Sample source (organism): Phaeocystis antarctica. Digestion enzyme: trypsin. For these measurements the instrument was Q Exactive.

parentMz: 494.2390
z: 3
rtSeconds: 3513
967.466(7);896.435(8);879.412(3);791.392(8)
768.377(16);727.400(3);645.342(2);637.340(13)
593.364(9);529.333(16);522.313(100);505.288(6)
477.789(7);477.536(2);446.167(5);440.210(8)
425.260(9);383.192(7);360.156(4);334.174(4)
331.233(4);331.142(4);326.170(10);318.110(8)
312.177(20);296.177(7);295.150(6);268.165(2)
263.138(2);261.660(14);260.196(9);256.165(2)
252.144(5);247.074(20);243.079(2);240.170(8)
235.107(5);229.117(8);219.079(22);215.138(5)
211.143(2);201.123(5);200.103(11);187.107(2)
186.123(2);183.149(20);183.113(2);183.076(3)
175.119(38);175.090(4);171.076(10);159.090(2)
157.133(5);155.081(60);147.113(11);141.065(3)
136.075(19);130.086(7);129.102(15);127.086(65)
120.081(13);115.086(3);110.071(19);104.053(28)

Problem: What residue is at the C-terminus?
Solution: Arginine (R)

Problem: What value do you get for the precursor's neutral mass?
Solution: From (m/z − 1.00728) × 3 we get 1479.695 Da.

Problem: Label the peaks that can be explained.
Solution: 175.12 -> y1+, 312.18 -> y2+, 425.26 -> y3+, 522.31 -> y4+, 261.66 -> y4++, 637.34 -> y5+, 768.38 -> y6+, 896.44 -> y7+, 967.47 -> y8+, 155.08 -> b2+, 268.17 -> b3+, 383.19 -> b4+, 295.15 -> y2-NH3+, 505.29 -> y4-NH3+, 879.41 -> y7-NH3+, 440.21 -> y7-NH3++, 127.09 -> a2+, 240.17 -> a3+, 183.15 -> PI-CO internal, 200.10 -> AQ internal, 201.12 -> ID-CO internal, 211.14 -> PI internal, 219.08 -> DM-CO internal, 229.12 -> ID internal, 247.07 -> DM internal, 318.11 -> DMA internal, 326.17 -> PID internal, 331.14 -> MAQ internal, 360.16 -> IDM internal, 446.17 -> DMAQ internal, 104.05 -> imm(M), 110.07 -> imm(H)

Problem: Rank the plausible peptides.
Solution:
1. GPIDMAQMDPIHR: 0.99